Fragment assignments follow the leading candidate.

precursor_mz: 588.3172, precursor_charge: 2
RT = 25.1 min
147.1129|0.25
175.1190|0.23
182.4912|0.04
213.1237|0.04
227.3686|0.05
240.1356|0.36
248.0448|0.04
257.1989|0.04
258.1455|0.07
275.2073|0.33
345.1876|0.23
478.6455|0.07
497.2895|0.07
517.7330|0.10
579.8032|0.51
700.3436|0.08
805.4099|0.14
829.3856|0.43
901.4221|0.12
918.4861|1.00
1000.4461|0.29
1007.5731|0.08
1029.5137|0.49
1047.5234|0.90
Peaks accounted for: 147.1129 = y1 | 275.2073 = y2 | 805.4099 = y7 | 918.4861 = y8 | 1047.5234 = y9 | 258.1455 = b2 | 901.4221 = b8 | 1029.5137 = b9 | 257.1989 = y2-H2O | 240.1356 = b2-H2O | 579.8032 = parent-NH3++
Sequences that fit:
1) KELENASEKK: very high, 98%
PTMs: none | Chemical formula: C49H86N14O19 | Calculated monoisotopic mass: 1174.6194 Da | Mass error: +0.4 ppm | Source protein: Protein DSS1 HOMOLOG ON CHROMOSOME V (DSS1(V), Q9FL96) | Order not fixed by the main ion series: E4-E8

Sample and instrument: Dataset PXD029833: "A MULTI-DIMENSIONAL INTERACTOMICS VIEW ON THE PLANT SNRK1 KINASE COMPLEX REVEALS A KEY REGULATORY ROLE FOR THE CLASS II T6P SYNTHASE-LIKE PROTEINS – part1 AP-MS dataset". The material is from Arabidopsis thaliana. The protease used was trypsin.